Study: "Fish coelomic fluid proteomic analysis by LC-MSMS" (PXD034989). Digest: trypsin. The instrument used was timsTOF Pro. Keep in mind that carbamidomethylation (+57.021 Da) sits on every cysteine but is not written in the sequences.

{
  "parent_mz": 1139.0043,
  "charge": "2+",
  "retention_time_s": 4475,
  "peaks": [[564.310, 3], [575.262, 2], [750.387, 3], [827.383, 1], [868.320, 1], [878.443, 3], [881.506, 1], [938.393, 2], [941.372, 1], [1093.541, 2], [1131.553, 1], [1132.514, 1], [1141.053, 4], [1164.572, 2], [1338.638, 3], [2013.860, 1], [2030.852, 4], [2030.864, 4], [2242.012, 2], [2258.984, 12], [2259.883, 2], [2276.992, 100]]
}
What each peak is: y4 (564.310); y5 +W (750.387); y6 +Q (878.443); y8 +SQ (1093.541); y9 +A (1164.572); y11 +SS (1338.638); y17 (2030.864); b7 (868.320); y17-NH3 (2013.860); b5-H2O (575.262); precursor (2276.992)
Candidate: VFMNTCDASSASQQWLFER (strong)
Elemental formula: C98H145N27O32S2; Mass error: -2.2 ppm; Intensity explained: 79%; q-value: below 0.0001; Observed mass: 2275.994 Da